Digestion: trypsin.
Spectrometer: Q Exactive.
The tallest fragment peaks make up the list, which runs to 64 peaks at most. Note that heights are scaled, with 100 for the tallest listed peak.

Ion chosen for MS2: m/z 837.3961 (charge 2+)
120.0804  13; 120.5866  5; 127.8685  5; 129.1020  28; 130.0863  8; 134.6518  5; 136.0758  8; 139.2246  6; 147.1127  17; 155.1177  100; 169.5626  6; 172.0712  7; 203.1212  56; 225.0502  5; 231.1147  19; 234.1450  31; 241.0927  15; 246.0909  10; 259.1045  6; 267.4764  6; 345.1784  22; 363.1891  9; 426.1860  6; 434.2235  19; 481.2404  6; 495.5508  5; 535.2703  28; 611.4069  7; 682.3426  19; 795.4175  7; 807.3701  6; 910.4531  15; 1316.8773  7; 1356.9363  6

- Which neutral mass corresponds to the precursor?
  It comes to 1672.778 Da, via (m/z − 1.00728) × 2.

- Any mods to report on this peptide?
  No, none to report.

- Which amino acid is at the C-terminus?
  Lysine [K].

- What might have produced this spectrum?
  VMNGSQFDLFTAESK
Assignment confidence: near certain, 99%
Alternative assignments: none in contention

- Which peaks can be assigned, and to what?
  {"a2": 203.1212, "y2": 234.1450, "y5": 535.2703, "y1-H2O": 129.1020, "y3-H2O": 345.1784, "y4": 434.2235, "y6": 682.3426, "b2": 231.1147, "y1": 147.1127, "internal NGS-H2O": 241.0927, "y8": 910.4531, "F immonium": 120.0804, "internal MN": 246.0909, "y3": 363.1891, "y1-NH3": 130.0863, "y7": 795.4175, "internal NG": 172.0712, "internal NGS": 259.1045}

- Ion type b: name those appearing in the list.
  b2.